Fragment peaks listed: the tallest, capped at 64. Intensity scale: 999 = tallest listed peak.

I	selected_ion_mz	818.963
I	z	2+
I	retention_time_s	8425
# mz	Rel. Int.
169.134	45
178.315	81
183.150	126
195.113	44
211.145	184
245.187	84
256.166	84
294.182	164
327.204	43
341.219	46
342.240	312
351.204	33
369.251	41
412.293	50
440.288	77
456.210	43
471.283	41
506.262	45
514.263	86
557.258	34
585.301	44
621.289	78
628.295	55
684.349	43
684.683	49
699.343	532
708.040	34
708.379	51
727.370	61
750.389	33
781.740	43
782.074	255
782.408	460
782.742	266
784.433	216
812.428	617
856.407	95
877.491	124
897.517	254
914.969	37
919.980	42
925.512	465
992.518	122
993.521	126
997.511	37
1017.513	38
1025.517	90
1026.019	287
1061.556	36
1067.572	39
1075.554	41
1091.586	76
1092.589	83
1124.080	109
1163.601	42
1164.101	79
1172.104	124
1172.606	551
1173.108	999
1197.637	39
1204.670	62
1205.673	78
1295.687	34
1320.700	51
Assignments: y2 (245.187); y3 (342.240); y4 (471.283); y12 (1197.637); b3 (256.166); b4 (369.251); b5 (440.288); b12 (1067.572); b14 (1295.687); a5 (412.293)
First choice: GVVLAPDGSTVAVEPLL
P(correct): 0.90
Formula: C74H125N17O24 | Monoisotopic mass: 1635.9083 Da | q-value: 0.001 | Protein match: N-acetylmuramoyl-L-alanine amidase (PGLYRP2, Q96PD5) | Residues: 109-125
Another precursor seems to contribute: RIEDANLIPPVPDDKFQDLVDAVRAEKGF (4+, m/z 817.68): y3 (351.204); b4 (514.263); b5 (585.301); b6 (699.343); b7 (812.428); y8 (877.491); b8 (925.512); y9 (992.518); y10 (1091.586); y11 (1204.670)

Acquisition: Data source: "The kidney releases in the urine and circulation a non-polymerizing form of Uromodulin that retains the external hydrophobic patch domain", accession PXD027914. Biological source: Homo sapiens. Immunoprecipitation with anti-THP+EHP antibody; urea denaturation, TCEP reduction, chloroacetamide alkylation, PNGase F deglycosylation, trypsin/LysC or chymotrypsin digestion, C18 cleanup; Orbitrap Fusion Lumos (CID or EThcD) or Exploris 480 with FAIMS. Sample details: method: Orbitrap Fusion Lumos, chymotrypsin digest, EThcD. The sample was digested using chymotrypsin. Precursor fragmentation: HCD.